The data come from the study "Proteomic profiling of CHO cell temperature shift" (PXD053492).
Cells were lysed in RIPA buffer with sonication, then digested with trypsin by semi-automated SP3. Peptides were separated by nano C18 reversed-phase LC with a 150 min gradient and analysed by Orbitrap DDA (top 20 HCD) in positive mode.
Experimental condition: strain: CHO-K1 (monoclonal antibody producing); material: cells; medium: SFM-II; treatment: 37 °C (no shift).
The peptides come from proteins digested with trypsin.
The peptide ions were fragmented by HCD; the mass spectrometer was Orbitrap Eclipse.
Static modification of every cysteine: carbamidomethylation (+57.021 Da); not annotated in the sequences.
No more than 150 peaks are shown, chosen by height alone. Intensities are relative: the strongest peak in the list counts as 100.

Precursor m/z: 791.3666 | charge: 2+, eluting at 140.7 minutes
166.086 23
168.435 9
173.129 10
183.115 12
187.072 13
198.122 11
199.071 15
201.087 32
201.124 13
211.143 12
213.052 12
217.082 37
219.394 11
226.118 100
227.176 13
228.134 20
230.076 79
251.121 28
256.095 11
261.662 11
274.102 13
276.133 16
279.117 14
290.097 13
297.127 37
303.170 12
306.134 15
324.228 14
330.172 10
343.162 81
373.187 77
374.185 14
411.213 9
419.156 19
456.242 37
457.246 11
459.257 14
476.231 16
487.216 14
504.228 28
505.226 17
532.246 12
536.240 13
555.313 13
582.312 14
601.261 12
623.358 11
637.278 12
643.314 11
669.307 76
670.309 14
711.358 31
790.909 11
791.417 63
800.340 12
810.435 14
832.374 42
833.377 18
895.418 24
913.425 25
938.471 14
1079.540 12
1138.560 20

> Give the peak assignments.
166.09,y1
173.13,a2
183.12,b2-H2O
201.12,b2
279.12,y2-H2O
290.10,internal SDS
297.13,y2
373.19,internal PQF
504.23,internal PQFM
532.25,b5-H2O
637.28,b6
669.31,y5
670.31,y5 isotope
832.37,y6
833.38,y6 isotope
895.42,b8-H2O
913.43,b8
1138.56,b10

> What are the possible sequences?
LSDSFSLYPQFMF
Confidence in the match: 99%